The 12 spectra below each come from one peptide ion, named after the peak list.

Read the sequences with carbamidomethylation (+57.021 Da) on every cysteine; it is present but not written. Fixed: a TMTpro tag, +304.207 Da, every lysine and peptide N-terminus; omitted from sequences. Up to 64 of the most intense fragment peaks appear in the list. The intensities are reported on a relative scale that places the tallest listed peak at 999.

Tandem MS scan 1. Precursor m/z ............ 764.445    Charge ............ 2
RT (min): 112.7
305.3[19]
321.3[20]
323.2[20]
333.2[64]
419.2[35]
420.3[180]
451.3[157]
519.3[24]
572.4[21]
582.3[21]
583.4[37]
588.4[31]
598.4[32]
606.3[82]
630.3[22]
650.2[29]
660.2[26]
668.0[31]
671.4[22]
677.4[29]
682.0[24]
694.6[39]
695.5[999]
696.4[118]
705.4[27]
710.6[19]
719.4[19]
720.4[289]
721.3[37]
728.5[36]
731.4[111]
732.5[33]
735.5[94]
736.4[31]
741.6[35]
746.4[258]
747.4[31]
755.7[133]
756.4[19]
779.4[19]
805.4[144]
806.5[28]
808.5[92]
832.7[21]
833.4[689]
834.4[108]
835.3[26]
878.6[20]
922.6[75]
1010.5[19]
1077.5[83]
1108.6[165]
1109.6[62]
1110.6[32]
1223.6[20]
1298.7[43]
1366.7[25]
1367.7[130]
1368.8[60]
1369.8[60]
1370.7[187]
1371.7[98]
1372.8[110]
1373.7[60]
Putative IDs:
#1 DWNIPFK | secure
Modified residues: only the fixed ones
Annotated peaks: 420.3 -> b1; 451.3 -> y1; 588.4 -> b2-H2O; 598.4 -> y2; 606.3 -> b2; 677.4 -> y3-H2O; 695.5 -> y3; 696.4 -> y3 iso1; 720.4 -> b3; 721.3 -> b3 iso1; 755.7 -> prec-H2O++; 805.4 -> a4; 808.5 -> y4; 833.4 -> b4; 834.4 -> b4 iso1; 922.6 -> y5; 1077.5 -> b6; 1108.6 -> y6; 1109.6 -> y6 iso1

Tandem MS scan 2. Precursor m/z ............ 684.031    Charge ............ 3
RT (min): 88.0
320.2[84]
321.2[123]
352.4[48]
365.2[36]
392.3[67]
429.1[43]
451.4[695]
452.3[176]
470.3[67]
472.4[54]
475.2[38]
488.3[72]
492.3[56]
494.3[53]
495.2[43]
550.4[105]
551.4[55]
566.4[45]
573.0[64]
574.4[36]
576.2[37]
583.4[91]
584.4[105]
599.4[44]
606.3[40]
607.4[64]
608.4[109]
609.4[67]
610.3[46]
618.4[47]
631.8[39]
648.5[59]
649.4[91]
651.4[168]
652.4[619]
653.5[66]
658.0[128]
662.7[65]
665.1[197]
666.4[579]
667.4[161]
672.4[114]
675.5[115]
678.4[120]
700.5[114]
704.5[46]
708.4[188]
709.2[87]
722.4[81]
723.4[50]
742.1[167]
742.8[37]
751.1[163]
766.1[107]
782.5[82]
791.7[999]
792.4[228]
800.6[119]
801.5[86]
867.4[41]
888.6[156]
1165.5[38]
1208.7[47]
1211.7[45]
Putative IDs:
#1 SPSSCNDLYATVK | probable
Modified residues: only the fixed ones
Annotated peaks: 392.3 -> b1; 451.4 -> y1; 452.3 -> y1 iso1; 550.4 -> y2; 574.4 -> b8-H2O++; 576.2 -> b3; 583.4 -> b8++; 651.4 -> y3; 665.1 -> b9++; 678.4 -> prec-H2O+++; 700.5 -> b10++; 704.5 -> y4-H2O; 722.4 -> y4; 723.4 -> y4 iso1; 751.1 -> b11++; 791.7 -> b12-H2O++; 800.6 -> b12++; 1165.5 -> b8

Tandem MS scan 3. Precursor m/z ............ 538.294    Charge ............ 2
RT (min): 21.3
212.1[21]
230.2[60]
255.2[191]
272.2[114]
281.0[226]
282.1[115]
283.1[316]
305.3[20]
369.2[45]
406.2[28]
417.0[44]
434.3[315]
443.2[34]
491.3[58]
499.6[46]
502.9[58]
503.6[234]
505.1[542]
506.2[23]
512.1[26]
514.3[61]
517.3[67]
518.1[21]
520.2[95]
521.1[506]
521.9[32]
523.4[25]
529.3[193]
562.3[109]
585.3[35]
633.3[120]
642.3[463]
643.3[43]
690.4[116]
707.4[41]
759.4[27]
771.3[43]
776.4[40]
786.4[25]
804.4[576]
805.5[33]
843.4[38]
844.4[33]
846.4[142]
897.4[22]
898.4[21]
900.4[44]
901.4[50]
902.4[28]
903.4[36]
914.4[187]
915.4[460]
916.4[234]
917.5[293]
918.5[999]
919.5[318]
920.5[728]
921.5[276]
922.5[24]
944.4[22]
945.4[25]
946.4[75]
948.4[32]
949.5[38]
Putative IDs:
#1 EGAAGNPR | secure
Modified residues: only the fixed ones
Annotated peaks: 255.2 -> y2-NH3; 272.2 -> y2; 369.2 -> y3-NH3; 406.2 -> a1; 434.3 -> b1; 443.2 -> y4; 491.3 -> b2; 514.3 -> y5; 529.3 -> prec-H2O++; 562.3 -> b3; 585.3 -> y6; 633.3 -> b4; 642.3 -> y7; 643.3 -> y7 iso1; 690.4 -> b5; 776.4 -> a6; 786.4 -> b6-H2O; 804.4 -> b6; 805.5 -> b6 iso1; 901.4 -> b7; 902.4 -> b7 iso1

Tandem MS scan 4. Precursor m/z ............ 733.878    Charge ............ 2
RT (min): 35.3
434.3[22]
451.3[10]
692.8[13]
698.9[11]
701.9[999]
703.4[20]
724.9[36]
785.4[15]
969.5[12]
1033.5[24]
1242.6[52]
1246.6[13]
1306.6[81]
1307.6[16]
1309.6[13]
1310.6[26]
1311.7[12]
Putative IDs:
#1 ETM(ox)CSSK | probable
Modified residues: oxidation on M3
Annotated peaks: 451.3 -> y1; 724.9 -> prec-H2O++; 1033.5 -> y6

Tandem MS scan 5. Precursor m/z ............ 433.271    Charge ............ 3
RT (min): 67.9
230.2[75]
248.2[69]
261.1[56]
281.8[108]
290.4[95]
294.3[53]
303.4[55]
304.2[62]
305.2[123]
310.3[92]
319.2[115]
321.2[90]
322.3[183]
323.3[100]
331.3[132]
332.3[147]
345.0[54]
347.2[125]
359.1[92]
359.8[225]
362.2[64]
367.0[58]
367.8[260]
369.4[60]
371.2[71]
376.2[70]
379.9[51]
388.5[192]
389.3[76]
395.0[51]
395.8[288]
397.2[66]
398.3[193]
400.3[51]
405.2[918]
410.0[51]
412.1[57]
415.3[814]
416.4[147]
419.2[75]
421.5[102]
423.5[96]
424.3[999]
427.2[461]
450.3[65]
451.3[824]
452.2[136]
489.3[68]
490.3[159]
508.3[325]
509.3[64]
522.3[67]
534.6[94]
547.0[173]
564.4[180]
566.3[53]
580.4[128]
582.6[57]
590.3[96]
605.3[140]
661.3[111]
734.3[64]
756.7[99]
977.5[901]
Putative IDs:
#1 ALTAGEK | probable
Modified residues: only the fixed ones
Annotated peaks: 319.2 -> y3++; 322.3 -> b4-H2O++; 331.3 -> b4++; 359.8 -> b5++; 376.2 -> b1; 405.2 -> y5++; 415.3 -> b6-H2O++; 424.3 -> b6++; 427.2 -> prec-H2O+++; 451.3 -> y1; 452.2 -> y1 iso1; 489.3 -> b2; 580.4 -> y2; 590.3 -> b3; 661.3 -> b4

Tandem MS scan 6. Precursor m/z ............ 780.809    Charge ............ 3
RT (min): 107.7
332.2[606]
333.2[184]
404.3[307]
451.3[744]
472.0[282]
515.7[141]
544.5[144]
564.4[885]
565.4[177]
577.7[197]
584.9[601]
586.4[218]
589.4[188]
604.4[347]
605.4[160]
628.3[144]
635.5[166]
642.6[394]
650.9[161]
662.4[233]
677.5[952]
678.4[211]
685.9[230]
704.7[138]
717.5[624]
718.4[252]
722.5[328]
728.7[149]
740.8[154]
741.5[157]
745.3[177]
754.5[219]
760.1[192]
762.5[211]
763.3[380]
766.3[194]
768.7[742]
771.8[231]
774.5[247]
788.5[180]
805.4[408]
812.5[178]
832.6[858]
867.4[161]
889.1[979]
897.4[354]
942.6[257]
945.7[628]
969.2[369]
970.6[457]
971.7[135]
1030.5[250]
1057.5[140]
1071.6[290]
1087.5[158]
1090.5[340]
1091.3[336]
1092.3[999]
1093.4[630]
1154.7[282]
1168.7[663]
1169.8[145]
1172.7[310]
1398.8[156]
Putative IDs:
#1 VSLLGPVTTPEHQLLK | secure
Modified residues: only the fixed ones
Annotated peaks: 404.3 -> b1; 451.3 -> y1; 472.0 -> y5++; 564.4 -> y2; 565.4 -> y2 iso1; 584.9 -> y7++; 586.4 -> b3-H2O; 604.4 -> b3; 605.4 -> b3 iso1; 635.5 -> y8++ or b10++; 677.5 -> y3; 678.4 -> y3 iso1; 685.9 -> y9++; 717.5 -> b4; 718.4 -> b4 iso1; 768.7 -> b12++; 774.5 -> b5; 788.5 -> y4-NH3; 805.4 -> y4; 812.5 -> y12++; 832.6 -> b13++; 889.1 -> b14++; 942.6 -> y5; 945.7 -> b15++; 969.2 -> y15++; 970.6 -> b7; 971.7 -> b7 iso1; 1071.6 -> y6 or b8; 1154.7 -> b9-H2O; 1168.7 -> y7; 1169.8 -> y7 iso1; 1172.7 -> b9; 1398.8 -> b11

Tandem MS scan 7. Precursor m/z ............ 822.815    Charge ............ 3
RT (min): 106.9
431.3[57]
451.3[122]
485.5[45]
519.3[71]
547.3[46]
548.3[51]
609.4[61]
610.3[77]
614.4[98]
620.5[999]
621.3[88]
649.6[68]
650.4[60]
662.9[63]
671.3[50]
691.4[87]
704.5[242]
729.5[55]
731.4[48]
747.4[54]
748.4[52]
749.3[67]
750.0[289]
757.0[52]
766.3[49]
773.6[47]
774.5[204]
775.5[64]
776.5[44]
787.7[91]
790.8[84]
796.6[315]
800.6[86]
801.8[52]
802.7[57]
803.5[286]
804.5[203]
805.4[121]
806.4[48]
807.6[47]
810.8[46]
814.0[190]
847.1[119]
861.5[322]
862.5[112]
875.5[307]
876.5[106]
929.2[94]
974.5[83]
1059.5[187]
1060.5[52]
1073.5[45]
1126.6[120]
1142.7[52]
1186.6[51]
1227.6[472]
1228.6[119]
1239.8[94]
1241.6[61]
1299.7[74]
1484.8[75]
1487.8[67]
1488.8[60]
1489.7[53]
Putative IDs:
#1 M(ox)ASPPAPSPAPPAISPIIK | secure
Modified residues: oxidation on M1
Annotated peaks: 431.3 -> y5++; 451.3 -> y1; 610.3 -> b3; 614.4 -> b10++; 620.5 -> y9++; 662.9 -> b11++; 704.5 -> y11++; 774.5 -> y4; 775.5 -> y4 iso1; 787.7 -> y13-H2O++; 796.6 -> y13++; 803.5 -> b14++; 847.1 -> b15++; 861.5 -> y5; 862.5 -> y5 iso1; 875.5 -> b6; 876.5 -> b6 iso1; 929.2 -> y16++; 974.5 -> y6; 1059.5 -> b8; 1060.5 -> b8 iso1; 1142.7 -> y8; 1227.6 -> b10; 1228.6 -> b10 iso1; 1239.8 -> y9

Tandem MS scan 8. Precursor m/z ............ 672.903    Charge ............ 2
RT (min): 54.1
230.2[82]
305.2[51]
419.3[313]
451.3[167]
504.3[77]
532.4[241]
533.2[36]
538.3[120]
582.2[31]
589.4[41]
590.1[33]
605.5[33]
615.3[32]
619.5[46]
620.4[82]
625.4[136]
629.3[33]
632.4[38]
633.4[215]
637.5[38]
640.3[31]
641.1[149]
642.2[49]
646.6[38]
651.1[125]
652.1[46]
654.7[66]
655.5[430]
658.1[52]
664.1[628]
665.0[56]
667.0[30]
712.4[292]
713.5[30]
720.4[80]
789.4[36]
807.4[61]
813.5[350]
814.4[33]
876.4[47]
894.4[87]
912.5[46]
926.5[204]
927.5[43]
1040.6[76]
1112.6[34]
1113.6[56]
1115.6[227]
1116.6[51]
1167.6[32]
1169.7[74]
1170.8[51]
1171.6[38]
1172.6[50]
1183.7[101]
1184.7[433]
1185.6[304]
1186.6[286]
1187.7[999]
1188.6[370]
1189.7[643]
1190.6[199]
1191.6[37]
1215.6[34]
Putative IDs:
#1 NLTSSSK | probable
Modified residues: only the fixed ones
Annotated peaks: 419.3 -> b1; 451.3 -> y1; 504.3 -> a2; 532.4 -> b2; 533.2 -> b2 iso1; 538.3 -> y2; 605.5 -> a3; 615.3 -> b3-H2O; 625.4 -> y3; 633.4 -> b3; 664.1 -> prec-H2O++; 712.4 -> y4; 713.5 -> y4 iso1; 720.4 -> b4; 789.4 -> b5-H2O; 807.4 -> b5; 813.5 -> y5; 814.4 -> y5 iso1; 876.4 -> b6-H2O; 894.4 -> b6; 926.5 -> y6; 927.5 -> y6 iso1

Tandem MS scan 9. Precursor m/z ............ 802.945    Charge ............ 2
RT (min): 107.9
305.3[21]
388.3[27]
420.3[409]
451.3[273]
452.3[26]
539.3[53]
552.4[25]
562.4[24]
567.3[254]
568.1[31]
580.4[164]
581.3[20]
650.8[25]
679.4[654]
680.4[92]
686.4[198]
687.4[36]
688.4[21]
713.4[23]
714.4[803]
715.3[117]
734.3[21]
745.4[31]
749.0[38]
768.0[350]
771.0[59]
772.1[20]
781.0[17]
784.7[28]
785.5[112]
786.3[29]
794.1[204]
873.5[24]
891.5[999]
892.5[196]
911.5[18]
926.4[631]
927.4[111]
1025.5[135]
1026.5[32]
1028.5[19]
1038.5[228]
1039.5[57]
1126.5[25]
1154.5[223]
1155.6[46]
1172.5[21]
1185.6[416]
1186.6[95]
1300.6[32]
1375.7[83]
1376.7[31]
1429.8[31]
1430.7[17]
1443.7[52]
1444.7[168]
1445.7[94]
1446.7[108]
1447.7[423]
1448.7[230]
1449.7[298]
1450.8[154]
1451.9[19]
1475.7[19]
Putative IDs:
#1 DFFPDVEK | secure
Modified residues: only the fixed ones
Annotated peaks: 420.3 -> b1; 451.3 -> y1; 452.3 -> y1 iso1; 539.3 -> a2; 562.4 -> y2-H2O; 567.3 -> b2; 568.1 -> b2 iso1; 580.4 -> y2; 581.3 -> y2 iso1; 679.4 -> y3; 680.4 -> y3 iso1; 686.4 -> a3; 714.4 -> b3; 715.3 -> b3 iso1; 794.1 -> prec-H2O++; 873.5 -> y5-H2O; 891.5 -> y5; 892.5 -> y5 iso1; 926.4 -> b5; 927.4 -> b5 iso1; 1025.5 -> b6; 1026.5 -> b6 iso1; 1038.5 -> y6; 1039.5 -> y6 iso1; 1126.5 -> a7; 1154.5 -> b7; 1155.6 -> b7 iso1; 1185.6 -> y7; 1186.6 -> y7 iso1

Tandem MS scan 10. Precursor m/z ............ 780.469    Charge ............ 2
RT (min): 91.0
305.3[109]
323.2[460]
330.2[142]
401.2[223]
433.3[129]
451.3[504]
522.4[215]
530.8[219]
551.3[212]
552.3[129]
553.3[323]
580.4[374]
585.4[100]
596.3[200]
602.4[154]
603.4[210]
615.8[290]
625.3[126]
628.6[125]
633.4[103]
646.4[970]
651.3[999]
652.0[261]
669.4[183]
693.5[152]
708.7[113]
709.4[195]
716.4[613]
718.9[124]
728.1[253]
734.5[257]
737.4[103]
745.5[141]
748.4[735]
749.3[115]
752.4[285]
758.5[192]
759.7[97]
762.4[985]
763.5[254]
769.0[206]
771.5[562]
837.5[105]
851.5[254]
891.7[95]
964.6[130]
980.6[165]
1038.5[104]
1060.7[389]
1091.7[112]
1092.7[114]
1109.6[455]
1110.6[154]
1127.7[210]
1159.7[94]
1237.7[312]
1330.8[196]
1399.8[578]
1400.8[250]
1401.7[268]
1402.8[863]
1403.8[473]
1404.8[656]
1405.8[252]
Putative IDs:
#1 QYISAIEK | secure
Modified residues: only the fixed ones
Annotated peaks: 433.3 -> b1; 451.3 -> y1; 580.4 -> y2; 596.3 -> b2; 693.5 -> y3; 709.4 -> b3; 771.5 -> prec-H2O++; 851.5 -> y5; 964.6 -> y6; 980.6 -> b6; 1091.7 -> b7-H2O; 1092.7 -> b7-NH3; 1109.6 -> b7; 1110.6 -> b7 iso1; 1127.7 -> y7

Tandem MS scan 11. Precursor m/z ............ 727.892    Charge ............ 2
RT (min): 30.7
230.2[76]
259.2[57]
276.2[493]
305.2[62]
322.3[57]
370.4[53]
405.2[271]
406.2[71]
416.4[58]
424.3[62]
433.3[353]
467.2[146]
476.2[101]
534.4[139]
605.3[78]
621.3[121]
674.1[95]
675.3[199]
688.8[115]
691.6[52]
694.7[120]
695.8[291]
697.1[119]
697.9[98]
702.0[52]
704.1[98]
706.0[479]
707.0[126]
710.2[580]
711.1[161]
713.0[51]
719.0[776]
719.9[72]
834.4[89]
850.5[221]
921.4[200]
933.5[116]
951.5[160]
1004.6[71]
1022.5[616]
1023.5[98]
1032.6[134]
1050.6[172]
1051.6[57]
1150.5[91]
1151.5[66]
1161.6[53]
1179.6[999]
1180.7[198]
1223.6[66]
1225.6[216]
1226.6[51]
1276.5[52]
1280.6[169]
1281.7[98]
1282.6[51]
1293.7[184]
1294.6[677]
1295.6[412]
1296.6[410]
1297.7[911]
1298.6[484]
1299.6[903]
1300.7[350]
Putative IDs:
#1 QTSTQTVETR | secure
Modified residues: only the fixed ones
Annotated peaks: 259.2 -> y2-NH3; 276.2 -> y2; 405.2 -> a1 or y3; 433.3 -> b1; 534.4 -> b2; 605.3 -> y5; 621.3 -> b3; 719.0 -> prec-H2O++; 834.4 -> y7; 850.5 -> b5; 921.4 -> y8; 933.5 -> b6-H2O; 951.5 -> b6; 1004.6 -> y9-H2O; 1022.5 -> y9; 1023.5 -> y9 iso1; 1032.6 -> b7-H2O; 1050.6 -> b7; 1051.6 -> b7 iso1; 1161.6 -> b8-H2O; 1179.6 -> b8; 1180.7 -> b8 iso1; 1280.6 -> b9; 1281.7 -> b9 iso1

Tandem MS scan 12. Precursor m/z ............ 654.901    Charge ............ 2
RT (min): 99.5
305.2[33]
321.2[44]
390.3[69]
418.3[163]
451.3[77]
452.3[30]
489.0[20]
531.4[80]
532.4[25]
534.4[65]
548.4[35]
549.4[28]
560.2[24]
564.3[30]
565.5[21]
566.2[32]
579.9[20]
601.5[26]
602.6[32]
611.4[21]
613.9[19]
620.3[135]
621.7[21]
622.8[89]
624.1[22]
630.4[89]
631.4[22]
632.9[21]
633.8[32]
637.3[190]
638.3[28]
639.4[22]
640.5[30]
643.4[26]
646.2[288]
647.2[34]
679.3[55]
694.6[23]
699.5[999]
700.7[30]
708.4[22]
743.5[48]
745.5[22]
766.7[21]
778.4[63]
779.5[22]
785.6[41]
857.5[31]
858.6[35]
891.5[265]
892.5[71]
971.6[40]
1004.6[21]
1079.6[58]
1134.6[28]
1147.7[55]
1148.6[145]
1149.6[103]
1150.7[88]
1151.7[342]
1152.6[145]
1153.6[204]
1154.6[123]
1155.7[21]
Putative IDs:
#1 ILVLNGGYR | secure
Modified residues: only the fixed ones
Annotated peaks: 321.2 -> y2-NH3; 390.3 -> a1; 418.3 -> b1; 531.4 -> b2; 532.4 -> b2 iso1; 566.2 -> y5; 630.4 -> b3; 631.4 -> b3 iso1; 646.2 -> prec-H2O++; 679.3 -> y6; 743.5 -> b4; 778.4 -> y7; 779.5 -> y7 iso1; 857.5 -> b5; 891.5 -> y8; 892.5 -> y8 iso1; 971.6 -> b7; 1134.6 -> b8

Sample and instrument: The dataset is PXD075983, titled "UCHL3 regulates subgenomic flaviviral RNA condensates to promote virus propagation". Species sampled: Homo sapiens. Experimental condition: strain: HEK293; material: streptavidin pulldown of cell lysate; extract: biotinylated proteins (BASU proximity labelling, streptavidin enrichment); mixed conditions: ZIKV sfRNA-BoxB or control RNA motif, Zika virus or mock infection. Protein digestion was performed with trypsin. Which instrument and fragmentation? Q Exactive HF and CID. Fragment masses are of low resolution, good to about 0.5 m/z.